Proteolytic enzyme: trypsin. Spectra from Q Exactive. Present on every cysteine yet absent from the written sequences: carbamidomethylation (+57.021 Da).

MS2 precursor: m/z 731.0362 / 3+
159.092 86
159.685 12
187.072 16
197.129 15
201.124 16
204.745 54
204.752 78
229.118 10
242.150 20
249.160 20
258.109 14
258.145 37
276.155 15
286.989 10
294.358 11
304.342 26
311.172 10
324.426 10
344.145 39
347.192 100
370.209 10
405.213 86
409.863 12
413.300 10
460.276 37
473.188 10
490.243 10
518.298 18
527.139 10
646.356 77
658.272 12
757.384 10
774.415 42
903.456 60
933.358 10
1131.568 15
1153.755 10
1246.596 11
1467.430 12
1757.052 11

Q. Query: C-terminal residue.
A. K, that is, lysine.

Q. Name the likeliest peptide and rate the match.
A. LYQLQGEIDDLEQWIAEK (confident)

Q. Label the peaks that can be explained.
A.
159.092 W immonium
187.072 internal GE
201.124 internal ID-CO
229.118 internal ID
242.150 internal QL
249.160 a(2)
258.109 internal EQ
258.145 y(2)-H2O
276.155 y(2)
344.145 internal IDD
347.192 y(3)
370.209 internal QLQ
405.213 b(3)
460.276 y(4)
473.188 internal EIDD
518.298 b(4)
646.356 b(5)
757.384 y(6)-NH3
774.415 y(6)
903.456 y(7)
1131.568 y(9)
1246.596 y(10)

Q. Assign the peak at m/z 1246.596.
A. m/z 1246.596 is assigned as y(10), that is, the last 10 residues (DDLEQWIAEK), charge 1+.

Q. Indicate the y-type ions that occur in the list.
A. y2, y3, y4, y6, y7, y9 and y10.

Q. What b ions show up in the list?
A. b3, b4 and b5.